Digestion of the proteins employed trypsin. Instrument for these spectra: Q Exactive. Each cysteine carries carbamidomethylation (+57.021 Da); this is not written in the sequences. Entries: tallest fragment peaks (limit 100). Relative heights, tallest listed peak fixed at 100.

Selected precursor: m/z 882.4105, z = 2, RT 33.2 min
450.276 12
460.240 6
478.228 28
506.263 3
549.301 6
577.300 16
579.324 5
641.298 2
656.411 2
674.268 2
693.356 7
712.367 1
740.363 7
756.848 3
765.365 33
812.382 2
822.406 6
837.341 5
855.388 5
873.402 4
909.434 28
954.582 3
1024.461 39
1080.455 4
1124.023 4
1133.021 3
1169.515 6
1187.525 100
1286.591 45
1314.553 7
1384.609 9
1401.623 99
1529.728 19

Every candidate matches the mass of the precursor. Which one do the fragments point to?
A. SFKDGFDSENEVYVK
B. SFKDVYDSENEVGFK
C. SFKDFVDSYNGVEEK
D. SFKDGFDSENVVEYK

B, peptide SFKDVYDSENEVGFK.

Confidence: 99%
Ion assignments: 450.276 = y4; 478.228 = b4; 506.263 = int. KDVY; 549.301 = a5; 577.300 = b5; 579.324 = y5; 693.356 = y6; 712.367 = a6; 740.363 = b6; 756.848 = y13-NH3^2+; 765.365 = y13^2+; 822.406 = y7; 855.388 = b7; 873.402 = p-H2O^2+; 909.434 = y8; 1024.461 = y9; 1169.515 = y10-H2O; 1187.525 = y10; 1286.591 = y11; 1314.553 = b11; 1384.609 = y12-NH3; 1401.623 = y12; 1529.728 = y13